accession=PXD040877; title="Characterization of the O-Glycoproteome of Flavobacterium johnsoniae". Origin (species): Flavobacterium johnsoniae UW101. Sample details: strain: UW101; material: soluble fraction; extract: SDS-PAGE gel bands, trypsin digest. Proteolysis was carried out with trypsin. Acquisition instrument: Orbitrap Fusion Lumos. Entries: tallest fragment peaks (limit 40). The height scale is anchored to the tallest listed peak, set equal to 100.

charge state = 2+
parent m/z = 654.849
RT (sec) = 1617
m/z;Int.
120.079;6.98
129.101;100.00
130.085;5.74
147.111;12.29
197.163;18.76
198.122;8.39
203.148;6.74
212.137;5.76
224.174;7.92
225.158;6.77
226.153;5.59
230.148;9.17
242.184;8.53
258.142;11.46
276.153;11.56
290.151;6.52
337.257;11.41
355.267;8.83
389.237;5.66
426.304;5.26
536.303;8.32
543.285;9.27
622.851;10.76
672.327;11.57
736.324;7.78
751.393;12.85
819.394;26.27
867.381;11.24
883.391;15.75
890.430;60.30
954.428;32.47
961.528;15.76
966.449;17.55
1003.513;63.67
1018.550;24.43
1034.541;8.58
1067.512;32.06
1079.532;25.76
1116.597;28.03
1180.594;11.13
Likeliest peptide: KLIAFEM[+15.9949]QER[+28.0313] (fairly high, 90%)
Modifications: oxidation on M7 and dimethylation on R10 | Monoisotopic mass: 1307.6908 Da | Explained intensity: 53% | Backbone bonds with an ion: 6 of 9 | Protein's organism: Flavobacterium johnsoniae | Residues whose order the peaks leave open: E6-E9
What each peak is:
1003.513: y8-64
890.430: y7-64
954.428: y7
1067.512: y8
1116.597: y9-64
819.394: y6-64
883.391: y6
672.327: y5-64
337.257: b3-18
1180.594: y9
622.851: precursor-64^2+
543.285: y4-64
355.267: b3
242.184: b2
224.174: b2-18
736.324: y5
120.079: F immonium
225.158: b2-17
203.148: y1
426.304: b4